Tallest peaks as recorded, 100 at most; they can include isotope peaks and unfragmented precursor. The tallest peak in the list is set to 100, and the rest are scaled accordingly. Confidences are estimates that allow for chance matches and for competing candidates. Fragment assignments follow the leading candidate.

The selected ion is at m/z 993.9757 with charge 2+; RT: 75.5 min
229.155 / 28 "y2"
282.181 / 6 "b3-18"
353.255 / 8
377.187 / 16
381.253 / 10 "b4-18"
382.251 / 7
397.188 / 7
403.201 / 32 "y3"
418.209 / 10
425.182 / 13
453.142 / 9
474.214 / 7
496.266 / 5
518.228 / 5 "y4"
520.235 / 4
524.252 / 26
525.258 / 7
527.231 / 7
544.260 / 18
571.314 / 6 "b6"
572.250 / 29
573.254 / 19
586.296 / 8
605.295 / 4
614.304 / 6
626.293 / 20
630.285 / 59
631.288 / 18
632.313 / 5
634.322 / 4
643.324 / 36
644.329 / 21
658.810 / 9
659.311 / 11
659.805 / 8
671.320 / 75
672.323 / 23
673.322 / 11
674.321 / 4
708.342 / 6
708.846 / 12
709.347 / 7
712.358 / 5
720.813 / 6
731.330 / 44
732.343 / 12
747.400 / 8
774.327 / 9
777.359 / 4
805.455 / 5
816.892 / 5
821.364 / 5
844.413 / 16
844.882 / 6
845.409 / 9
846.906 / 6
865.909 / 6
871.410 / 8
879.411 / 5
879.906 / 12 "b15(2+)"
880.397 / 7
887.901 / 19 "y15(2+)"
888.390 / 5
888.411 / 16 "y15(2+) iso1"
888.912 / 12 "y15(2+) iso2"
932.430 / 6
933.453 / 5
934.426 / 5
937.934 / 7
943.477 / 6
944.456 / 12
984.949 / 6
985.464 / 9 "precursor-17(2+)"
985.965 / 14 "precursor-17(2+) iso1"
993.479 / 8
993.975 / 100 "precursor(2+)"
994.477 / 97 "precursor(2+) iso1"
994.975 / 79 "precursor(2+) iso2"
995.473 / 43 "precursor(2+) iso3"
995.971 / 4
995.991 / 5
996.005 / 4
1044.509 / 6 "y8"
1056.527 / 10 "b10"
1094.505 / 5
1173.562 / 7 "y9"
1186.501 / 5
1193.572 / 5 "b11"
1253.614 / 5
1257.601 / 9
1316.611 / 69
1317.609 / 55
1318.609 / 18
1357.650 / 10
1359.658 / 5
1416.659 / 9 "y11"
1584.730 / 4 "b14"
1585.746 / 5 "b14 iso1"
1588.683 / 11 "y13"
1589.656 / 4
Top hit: IVSVGDDQEIHIYDC[Propionamide]PI
Confidence: confident
PTMs: propionamide on C15; Backbone bonds with an ion: 10 of 16; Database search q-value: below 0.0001; Protein: Superkiller complex protein 8 (SKIC8, Q9GZS3); Location: 289-305; Species: Homo sapiens; Stretches of unproven order: I1-V2, S3-V4, G5-D6, D7-Q8, I12-Y13, P16-I17

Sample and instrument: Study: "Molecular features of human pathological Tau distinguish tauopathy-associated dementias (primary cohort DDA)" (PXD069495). The sample was taken from Homo sapiens. The sample: material: cerebral cortex; clinical group: chronic traumatic encephalopathy; extract: sarkosyl-insoluble fraction. The proteins underwent trypsin digestion. Spectrometer: timsTOF Pro.